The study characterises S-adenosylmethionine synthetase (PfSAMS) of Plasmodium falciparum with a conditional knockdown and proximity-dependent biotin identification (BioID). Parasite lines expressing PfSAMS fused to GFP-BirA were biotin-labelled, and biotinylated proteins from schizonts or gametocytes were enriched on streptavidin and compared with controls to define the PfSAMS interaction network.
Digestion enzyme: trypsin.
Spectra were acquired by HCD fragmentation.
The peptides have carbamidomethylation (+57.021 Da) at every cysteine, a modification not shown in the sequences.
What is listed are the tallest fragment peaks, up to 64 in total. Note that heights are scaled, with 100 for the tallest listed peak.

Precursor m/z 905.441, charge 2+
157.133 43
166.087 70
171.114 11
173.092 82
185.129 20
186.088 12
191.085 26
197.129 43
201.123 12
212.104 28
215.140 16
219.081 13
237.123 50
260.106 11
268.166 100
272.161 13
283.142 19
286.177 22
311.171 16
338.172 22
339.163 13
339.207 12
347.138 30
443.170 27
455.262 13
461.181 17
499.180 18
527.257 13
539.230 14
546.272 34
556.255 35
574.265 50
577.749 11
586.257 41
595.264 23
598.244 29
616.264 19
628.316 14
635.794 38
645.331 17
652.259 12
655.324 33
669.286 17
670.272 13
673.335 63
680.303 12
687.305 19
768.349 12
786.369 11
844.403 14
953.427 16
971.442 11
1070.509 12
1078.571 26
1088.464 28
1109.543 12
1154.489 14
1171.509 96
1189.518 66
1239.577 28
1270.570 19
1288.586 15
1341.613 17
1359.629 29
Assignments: [(166.087, "y1"), (237.123, "y2"), (338.172, "y3"), (219.081, "b2"), (347.138, "b3"), (461.181, "b5"), (574.265, "b6"), (673.335, "b7"), (844.403, "b9"), (1088.464, "b11"), (1189.518, "b12"), (1288.586, "b13"), (1359.629, "b14"), (443.170, "b5-18"), (556.255, "b6-18"), (655.324, "b7-18"), (1171.509, "b12-18"), (1270.570, "b13-18"), (1341.613, "b14-18"), (191.085, "a2"), (546.272, "a6"), (157.133, "int. AL-28"), (171.114, "int. GL"), (173.092, "int. TA"), (185.129, "int. AL"), (186.088, "int. QG"), (197.129, "int. LT-18"), (201.123, "int. TV"), (215.140, "int. LT"), (260.106, "int. MQ"), (268.166, "int. ALT-18"), (272.161, "int. TVA"), (286.177, "int. ALT")]
Rank 1: SMQGGLVGNDETVALTAF
How sure: 99%
Also possible: nothing close
Monoisotopic mass: 1808.8615 Da | Bonds covered: 13 of 17 | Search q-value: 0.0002